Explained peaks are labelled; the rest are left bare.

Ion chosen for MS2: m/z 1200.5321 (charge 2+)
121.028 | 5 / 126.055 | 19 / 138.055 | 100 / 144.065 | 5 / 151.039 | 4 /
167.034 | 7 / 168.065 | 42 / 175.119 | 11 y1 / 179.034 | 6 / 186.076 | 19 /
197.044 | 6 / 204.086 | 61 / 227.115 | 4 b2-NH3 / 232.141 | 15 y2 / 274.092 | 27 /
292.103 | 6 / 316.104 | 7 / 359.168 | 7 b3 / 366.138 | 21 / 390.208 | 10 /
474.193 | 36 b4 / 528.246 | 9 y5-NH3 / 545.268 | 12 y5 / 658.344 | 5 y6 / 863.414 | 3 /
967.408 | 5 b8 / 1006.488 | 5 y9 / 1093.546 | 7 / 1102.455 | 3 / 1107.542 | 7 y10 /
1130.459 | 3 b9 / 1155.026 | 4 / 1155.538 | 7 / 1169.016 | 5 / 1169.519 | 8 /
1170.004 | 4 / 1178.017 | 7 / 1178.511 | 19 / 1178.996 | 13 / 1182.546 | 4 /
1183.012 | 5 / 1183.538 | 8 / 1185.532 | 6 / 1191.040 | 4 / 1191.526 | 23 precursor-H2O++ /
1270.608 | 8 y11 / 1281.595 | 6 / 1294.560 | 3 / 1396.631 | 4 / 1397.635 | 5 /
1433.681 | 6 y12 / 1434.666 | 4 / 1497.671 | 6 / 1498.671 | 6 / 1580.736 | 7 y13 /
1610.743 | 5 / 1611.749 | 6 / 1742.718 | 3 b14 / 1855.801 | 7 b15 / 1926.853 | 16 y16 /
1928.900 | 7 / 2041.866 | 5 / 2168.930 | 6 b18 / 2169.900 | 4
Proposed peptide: SRDDSC(cam)VFYYTFSNLPSEGR, probability 0.99
Molecular formula: C104H150N28O36S
Calculated mass: 2399.0488 Da
Cleavages seen: 11 of 19
Precursor neutral mass: 2399.050 Da

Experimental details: In terms of species, the sample is from Dicentrarchus labrax. The sample: material: blood serum. The enzyme used for digestion was trypsin. Instrument | Orbitrap Exploris 480.